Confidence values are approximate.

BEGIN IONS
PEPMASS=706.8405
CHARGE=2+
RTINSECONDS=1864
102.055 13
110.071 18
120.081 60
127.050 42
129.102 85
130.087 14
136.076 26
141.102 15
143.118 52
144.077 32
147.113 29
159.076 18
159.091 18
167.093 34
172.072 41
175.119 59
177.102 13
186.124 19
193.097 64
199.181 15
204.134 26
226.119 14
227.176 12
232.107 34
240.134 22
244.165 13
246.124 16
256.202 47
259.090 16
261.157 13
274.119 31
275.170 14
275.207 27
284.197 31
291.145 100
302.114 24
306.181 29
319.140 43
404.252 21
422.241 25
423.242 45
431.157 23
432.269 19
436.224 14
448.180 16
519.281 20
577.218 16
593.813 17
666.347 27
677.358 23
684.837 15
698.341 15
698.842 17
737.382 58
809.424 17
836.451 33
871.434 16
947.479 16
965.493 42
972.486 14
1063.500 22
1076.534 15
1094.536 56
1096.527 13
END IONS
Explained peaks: 147.113: y1 +K, 275.207: y2 +K, 404.252: y3 +E, 519.281: y4 +D, 666.347: y5 +F, 737.382: y6 +A, 836.451: y7 +V, 965.493: y8 +E, 1094.536: y9 +E, 172.072: b1 +[Carbamidomethyl]-N, 319.140: b2 +F, 448.180: b3 +E, 129.102: y1-H2O, 130.087: y1-NH3, 947.479: y8-H2O, 1076.534: y9-H2O, 302.114: b2-NH3, 431.157: b3-NH3, 144.077: a1, 291.145: a2, 102.055: imm. E, 120.081: imm. F
Rank 1: [Carbamidomethyl]-NFEEVAFDEKK, 75%
Neutral mass: 1411.666 Da

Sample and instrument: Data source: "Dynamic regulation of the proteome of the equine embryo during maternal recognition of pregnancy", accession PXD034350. Sampled organism(s): Equus caballus. The sample: material: embryo (conceptus). Proteolytic enzyme: trypsin. Spectra were acquired by HCD fragmentation; the instrument was Q Exactive HF.